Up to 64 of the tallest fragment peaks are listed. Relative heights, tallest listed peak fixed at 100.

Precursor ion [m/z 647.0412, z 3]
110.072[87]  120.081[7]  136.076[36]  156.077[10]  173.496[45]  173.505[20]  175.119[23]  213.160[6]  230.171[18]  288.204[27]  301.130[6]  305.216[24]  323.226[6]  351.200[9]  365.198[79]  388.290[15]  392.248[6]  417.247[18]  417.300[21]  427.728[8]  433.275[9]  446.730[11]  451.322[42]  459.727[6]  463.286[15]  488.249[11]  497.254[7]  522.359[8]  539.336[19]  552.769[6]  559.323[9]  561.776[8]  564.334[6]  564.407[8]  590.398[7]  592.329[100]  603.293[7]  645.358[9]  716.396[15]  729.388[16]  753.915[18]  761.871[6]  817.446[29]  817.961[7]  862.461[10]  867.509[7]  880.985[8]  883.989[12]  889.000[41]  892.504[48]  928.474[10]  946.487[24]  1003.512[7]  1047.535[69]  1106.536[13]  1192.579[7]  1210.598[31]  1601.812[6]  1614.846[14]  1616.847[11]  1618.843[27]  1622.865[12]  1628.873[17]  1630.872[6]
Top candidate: [+304.2071]-QNSLDEDLIRK[+304.2071] (confidence 0.90)
Modified residues: a TMTpro tag on the N-terminus and a TMTpro tag on K11 | Calculated mass: 1938.1031 Da | Backbone bonds with an ion: 4 of 10 | Source protein: Ubiquitin-like modifier-activating enzyme 1 (Uba1, Q02053) | Position in protein: 375-385 | Taxon: Mus musculus | Precursor neutral mass: 1938.102 Da | Residues the ladder does not order: N2-D5, E6-D7, L8-R10
Annotation:
| m/z | ion |
|---|---|
| 305.216 | whole tag |
| 417.300 | y4++ |
| 433.275 | b1 |
| 451.322 | y1 |
| 539.336 | y6++ |
| 590.398 | y2-NH3 |
| 862.461 | b5 |
| 1106.536 | b7 |

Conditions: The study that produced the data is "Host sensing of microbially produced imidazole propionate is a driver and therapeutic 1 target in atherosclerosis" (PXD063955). The material is from Mus musculus. Peptides were produced with trypsin as the protease. Which instrument and fragmentation? Orbitrap Fusion and HCD.